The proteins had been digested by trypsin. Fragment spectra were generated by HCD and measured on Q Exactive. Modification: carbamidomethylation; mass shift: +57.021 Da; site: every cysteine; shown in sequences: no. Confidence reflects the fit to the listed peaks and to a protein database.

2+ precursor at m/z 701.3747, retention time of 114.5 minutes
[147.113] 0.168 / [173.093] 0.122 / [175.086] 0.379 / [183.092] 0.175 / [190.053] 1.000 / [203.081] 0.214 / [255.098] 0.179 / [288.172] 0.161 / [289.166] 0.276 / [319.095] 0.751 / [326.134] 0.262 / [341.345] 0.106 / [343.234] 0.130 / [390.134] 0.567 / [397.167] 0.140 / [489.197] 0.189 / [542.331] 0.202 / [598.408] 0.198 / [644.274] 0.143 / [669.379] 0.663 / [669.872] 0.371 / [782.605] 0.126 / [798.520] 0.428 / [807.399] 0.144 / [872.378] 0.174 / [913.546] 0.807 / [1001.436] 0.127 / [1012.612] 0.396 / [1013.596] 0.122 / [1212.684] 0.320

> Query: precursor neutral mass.
1400.735 Da = 2 × (m/z − 1.00728).

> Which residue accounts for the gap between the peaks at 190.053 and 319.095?
The gap amounts to 129.042; the matching residue is glutamate (E) at residue mass 129.043.

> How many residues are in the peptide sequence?
A total of 12 residues.

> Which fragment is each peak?
147.113 = y1, 343.234 = y3, 598.408 = y5, 798.520 = y7, 913.546 = y8, 1012.612 = y9, 542.331 = y10++, 1212.684 = y11, 190.053 = b1, 319.095 = b2, 390.134 = b3, 489.197 = b4, 255.098 = b2-CH4SO, 326.134 = b3-CH4SO, 669.379 = precursor-CH4SO++

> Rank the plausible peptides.
[Acetyl]-M[Oxidation]EAVDTVVRPVK (firm)

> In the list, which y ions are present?
y1, y3, y5, y7, y8, y9, y10 and y11.